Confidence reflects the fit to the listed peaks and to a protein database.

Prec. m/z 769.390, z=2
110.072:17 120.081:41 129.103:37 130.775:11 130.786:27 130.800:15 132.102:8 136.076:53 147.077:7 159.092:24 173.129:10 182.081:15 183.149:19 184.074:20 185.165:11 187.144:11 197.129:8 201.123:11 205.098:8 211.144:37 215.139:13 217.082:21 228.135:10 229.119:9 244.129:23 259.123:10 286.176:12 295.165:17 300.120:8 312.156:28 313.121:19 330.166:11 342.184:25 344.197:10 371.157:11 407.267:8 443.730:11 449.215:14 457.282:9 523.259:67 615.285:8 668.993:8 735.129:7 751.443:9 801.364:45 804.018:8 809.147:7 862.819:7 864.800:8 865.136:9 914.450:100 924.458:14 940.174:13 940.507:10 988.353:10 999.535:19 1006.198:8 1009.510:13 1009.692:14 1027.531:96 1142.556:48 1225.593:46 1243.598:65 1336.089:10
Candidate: NTDRQWLIDTLY
P(correct): 90%
Runners-up: none close
Modifications: none
Elemental formula: C69H104N18O22
Matched intensity: 51%
Bonds covered: 7 of 11
Source protein: 26S proteasome non-ATPase regulatory subunit 13 (PSMD13, Q9UNM6)
Observed mass: 1536.765 Da
Order not shown by the fragments: N1-Q5
Peak assignments: 182.081 [y1]; 295.165 [y2]; 615.285 [b5]; 801.364 [b6]; 914.450 [b7]; 1027.531 [b8]; 1142.556 [b9]; 1243.598 [b10]; 449.215 [b7-NH3^2+]; 1225.593 [b10-H2O]; 999.535 [a8]; 187.144 [int TL-CO]; 197.129 [int TL-H2O]; 201.123 [int ID-CO]; 215.139 [int TL]; 217.082 [int TD]; 229.119 [int ID]; 312.156 [int IDT-H2O]; 330.166 [int IDT]; 136.076 [imm(Y)]; 159.092 [imm(W)]

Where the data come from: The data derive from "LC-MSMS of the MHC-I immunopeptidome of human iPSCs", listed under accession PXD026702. Sampled organism(s): Homo sapiens. The peptides were measured without protease digestion. Which instrument? Q Exactive HF.